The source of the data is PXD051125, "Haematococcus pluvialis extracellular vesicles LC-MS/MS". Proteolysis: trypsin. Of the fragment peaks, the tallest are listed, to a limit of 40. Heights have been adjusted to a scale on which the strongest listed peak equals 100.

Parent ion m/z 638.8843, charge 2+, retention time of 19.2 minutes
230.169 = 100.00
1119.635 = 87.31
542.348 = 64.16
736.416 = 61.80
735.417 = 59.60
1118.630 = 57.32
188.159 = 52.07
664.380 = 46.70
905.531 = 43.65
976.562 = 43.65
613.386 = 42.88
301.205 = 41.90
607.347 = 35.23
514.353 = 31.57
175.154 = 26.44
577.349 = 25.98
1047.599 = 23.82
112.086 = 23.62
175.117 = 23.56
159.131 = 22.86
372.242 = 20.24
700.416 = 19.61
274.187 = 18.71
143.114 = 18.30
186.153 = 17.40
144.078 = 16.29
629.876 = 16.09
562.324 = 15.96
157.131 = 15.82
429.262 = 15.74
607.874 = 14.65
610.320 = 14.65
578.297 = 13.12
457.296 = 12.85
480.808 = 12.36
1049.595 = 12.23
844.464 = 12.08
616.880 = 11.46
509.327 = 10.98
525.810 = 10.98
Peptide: (tmt)-AAGIASGSGK(tmt) - firm, 99%
Modifications: a TMT 6/10/11-plex tag on the N-terminus and a TMT 6/10/11-plex tag on K10
Chemical formula: C49[13C]8H99N13[15N]2O17
Calculated mass: 1275.7552 Da
Mass error: -0.9 ppm
Share of listed intensity explained: 48%
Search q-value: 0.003
Protein match: 50S ribosomal protein L11 (HaLaN_29790, A0A6A0AF07)
Marked peaks: 577.349 = y4, 664.380 = y5, 735.417 = y6, 905.531 = y8, 976.562 = y9, 301.205 = b1, 372.242 = b2, 429.262 = b3, 542.348 = b4, 613.386 = b5, 700.416 = b6, 844.464 = b8, 514.353 = a4, 629.876 = precursor-H2O++, 230.169 = tag ion